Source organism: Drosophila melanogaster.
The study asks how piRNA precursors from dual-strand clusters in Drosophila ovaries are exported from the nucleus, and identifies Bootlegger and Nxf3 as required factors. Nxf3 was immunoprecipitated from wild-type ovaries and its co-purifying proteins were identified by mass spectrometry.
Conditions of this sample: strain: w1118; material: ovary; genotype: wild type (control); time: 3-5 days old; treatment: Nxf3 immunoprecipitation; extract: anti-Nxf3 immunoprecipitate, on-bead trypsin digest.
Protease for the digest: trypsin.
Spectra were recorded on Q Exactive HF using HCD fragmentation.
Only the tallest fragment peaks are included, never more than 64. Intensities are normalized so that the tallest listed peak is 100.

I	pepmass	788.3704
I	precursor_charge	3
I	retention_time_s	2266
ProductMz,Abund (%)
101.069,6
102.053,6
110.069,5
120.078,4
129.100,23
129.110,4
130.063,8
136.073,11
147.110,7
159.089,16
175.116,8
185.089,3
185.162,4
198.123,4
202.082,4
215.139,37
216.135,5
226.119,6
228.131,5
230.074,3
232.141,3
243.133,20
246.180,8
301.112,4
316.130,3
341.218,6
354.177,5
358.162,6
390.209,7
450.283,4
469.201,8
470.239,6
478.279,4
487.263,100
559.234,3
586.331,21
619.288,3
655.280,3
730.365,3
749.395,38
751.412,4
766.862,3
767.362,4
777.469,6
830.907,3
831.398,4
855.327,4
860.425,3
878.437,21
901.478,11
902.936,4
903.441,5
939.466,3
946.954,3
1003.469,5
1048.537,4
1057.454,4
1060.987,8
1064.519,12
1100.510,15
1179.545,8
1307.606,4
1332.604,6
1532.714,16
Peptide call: LEDNSGSKPQQDWEYVPSAGR - 99%
Mods: none
Chemical formula: C101H151N29O37
Monoisotopic mass: 2362.0826 Da
Precursor error: +2.9 ppm
Backbone bonds with an ion: 14 of 20
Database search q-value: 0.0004
Residues the ladder does not order: L1-E2, N4-S5, G6-S7, P9-Q10, S18-A19, G20-R21
Peaks accounted for:
y2 232.141
y4 390.209
y5 487.263
y6 586.331
y7 749.395
y8 878.437
y9 1064.519
y10 1179.545
y11 1307.606
y13 1532.714
y13++ 766.862
y14++ 830.907
y16++ 902.936
y18++ 1003.469
y19++ 1060.987
b2 243.133
b3 358.162
b5 559.234
y5-NH3 470.239
y8-H2O 860.425
a2 215.139
internal PQ-CO 198.123
internal NS 202.082
internal SK 216.135
internal PQ 226.119
internal WE 316.130
internal PQQ 354.177
internal PQQDW 655.280
y13++ M+1 767.362
y16++ M+1 903.441